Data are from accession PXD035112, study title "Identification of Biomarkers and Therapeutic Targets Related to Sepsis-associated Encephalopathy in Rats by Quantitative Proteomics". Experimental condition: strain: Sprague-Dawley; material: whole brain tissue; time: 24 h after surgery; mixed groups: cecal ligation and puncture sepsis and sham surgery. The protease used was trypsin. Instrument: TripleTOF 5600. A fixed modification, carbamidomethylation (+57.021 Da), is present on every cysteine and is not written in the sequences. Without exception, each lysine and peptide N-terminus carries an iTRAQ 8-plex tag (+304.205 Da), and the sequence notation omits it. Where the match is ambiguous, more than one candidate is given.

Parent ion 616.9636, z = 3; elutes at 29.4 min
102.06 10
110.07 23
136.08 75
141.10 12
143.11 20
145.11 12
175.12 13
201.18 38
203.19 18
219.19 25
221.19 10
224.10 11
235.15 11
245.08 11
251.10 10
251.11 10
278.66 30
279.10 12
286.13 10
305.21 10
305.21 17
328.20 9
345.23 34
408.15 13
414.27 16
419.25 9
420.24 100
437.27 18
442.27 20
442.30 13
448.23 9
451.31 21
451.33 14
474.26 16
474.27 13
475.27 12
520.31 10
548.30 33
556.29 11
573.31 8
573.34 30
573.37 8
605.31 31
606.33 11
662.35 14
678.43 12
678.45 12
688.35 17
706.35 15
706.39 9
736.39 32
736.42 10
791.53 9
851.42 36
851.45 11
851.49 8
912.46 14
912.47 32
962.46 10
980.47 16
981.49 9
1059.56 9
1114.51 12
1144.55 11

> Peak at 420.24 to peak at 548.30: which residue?
Subtraction gives 128.06, which matches the residue mass of glutamine (Q) (128.06).

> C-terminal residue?
Arginine, written R.

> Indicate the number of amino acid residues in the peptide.
Residues: 13.

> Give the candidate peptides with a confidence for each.
* DQGTYEDYVEGLR | very high, 99%

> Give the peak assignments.
136.08,imm. Y
278.66,y5-17(2+)
305.21,whole tag
345.23,y3
420.24,b1
548.30,b2
573.34,y5
688.35,b4-18
736.39,y6
851.42,y7
962.46,y8-18
980.47,y8